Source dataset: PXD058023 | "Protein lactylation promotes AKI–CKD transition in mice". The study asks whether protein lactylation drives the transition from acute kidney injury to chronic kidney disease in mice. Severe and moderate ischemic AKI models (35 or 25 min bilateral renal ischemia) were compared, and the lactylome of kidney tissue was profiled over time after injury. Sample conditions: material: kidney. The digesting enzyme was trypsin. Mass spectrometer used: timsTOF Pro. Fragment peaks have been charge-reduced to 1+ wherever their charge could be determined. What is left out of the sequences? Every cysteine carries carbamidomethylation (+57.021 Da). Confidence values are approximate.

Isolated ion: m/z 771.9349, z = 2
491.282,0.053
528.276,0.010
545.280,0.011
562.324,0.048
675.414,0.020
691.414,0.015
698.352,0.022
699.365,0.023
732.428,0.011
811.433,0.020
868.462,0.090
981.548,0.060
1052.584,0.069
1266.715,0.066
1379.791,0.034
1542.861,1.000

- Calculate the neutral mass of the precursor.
  Subtract 1.00728 from the m/z and multiply the result by 2: 1541.855 Da.

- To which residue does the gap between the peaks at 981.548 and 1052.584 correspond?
  Here the gap is 71.036, a match for alanine (A) with its residue mass of 71.037.

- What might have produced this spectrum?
  1. YLK[hydroxyisobutyryl]ALGIHQTGQK (90%)

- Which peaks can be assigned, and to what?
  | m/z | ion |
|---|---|
| 491.282 | b3 |
| 562.324 | b4 |
| 675.414 | b5 |
| 698.352 | y6 |
| 732.428 | b6 |
| 811.433 | y7 |
| 868.462 | y8 |
| 981.548 | y9 |
| 1052.584 | y10 |
| 1266.715 | y11 |
| 1379.791 | y12 |
| 1542.861 | parent |

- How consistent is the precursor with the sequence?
  Compared with the calculated m/z (771.9356), the error amounts to -0.9 ppm.

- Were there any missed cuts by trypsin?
  None.